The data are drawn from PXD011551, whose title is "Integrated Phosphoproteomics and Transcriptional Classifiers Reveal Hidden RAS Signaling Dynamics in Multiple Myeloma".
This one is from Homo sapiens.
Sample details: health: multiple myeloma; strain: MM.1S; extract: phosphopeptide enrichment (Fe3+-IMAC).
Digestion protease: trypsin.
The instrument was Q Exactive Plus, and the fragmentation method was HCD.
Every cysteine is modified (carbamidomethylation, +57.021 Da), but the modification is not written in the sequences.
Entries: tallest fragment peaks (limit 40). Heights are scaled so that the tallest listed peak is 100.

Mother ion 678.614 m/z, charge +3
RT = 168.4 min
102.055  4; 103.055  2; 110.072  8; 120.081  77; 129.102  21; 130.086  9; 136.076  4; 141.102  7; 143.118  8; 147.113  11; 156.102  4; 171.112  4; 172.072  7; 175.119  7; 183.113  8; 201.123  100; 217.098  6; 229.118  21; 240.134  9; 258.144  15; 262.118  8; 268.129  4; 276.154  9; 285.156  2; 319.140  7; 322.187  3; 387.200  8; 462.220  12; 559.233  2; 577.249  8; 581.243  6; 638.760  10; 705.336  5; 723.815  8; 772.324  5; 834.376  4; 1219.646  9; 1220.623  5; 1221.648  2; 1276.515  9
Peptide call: DLFNGLDS[+79.9663]EEEKDGEEK
Confidence in the match: 0.99
PTMs: phosphorylation on S8; Intensity explained: 80%; Protein match: LysM and putative peptidoglycan-binding domain-containing protein 1 (LYSMD1, Q96S90); Residues: 92-108; Taxon: Homo sapiens; Order not shown by the fragments: D1-L2, F3-E10, G14-E15
Assignments: a_2 at 201.123; Imm-F at 120.081; b_2 at 229.118; y_1-H2O at 129.102; y_2-H2O at 258.144; y_4 at 462.220; y_1 at 147.113; y_11-H3PO4 2+ at 638.760; y_1-NH3 at 130.086; y_2 at 276.154; y_11-H3PO4 at 1276.515; y_5 at 577.249; y_13-H3PO4 2+ at 723.815; int FN at 262.118; int GL-CO at 143.118; int NG at 172.072; int FNG at 319.140; y_10-H3PO4 2+ at 581.243; y_6 at 705.336; y_7 at 834.376; int GL at 171.112; Imm-E at 102.055; int NGL at 285.156; y_5-H2O at 559.233